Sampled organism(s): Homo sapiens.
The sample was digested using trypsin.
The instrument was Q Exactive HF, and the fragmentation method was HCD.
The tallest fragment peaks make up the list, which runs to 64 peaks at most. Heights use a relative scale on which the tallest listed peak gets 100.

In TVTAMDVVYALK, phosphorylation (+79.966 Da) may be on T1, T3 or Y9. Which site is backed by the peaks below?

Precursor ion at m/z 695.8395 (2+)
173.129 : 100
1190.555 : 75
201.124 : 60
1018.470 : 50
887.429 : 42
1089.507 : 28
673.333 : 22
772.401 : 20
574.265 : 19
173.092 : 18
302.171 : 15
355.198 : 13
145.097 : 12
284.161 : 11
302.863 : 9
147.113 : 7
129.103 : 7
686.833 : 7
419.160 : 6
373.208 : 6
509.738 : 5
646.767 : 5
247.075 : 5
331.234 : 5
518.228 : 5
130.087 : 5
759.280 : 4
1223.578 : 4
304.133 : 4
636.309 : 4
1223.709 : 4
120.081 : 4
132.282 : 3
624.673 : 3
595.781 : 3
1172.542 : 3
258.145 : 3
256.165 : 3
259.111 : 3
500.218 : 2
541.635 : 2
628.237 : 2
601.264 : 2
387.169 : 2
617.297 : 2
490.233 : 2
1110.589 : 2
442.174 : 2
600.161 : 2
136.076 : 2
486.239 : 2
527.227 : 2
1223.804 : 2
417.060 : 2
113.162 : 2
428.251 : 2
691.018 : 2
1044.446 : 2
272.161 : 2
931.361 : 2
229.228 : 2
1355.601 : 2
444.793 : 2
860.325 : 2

Localized to Y9: TVTAMDVVY[Phospho]ALK. What is seen for y(7)+ at 887.429, y(8)+ at 1018.470 and y(9)+ at 1089.507 fits Y9 and does not fit T3. Checked against b(2)+ at 201.124, y(8)+ at 1018.470 and y(10)+ at 1190.555: Y9 fits, no fit for T1.

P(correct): 0.99
Fragment annotation:
173.13,a(2)+
1190.56,y(10)+
201.12,b(2)+
1018.47,y(8)+
887.43,y(7)+
1089.51,y(9)+
673.33,y(5)+
772.40,y(6)+
574.27,y(4)+
173.09,internal TA
302.17,b(3)+
355.20,b(4)-H2O+
145.10,internal TA-CO
284.16,b(3)-H2O+
147.11,y(1)+
129.10,y(1)-H2O+
686.83,precursor-H2O++
419.16,internal TAMD
373.21,b(4)+
509.74,y(8)++
247.08,internal MD
331.23,y(3)+
130.09,y(1)-NH3+
304.13,internal TAM
636.31,y(11)-H2O++
595.78,y(10)++
1172.54,y(10)-H2O+
601.26,b(6)-H2O+
442.17,internal VVY[Phospho]
136.08,Y immonium
486.24,b(5)-H2O+
527.23,internal VY[Phospho]AL
272.16,internal VTA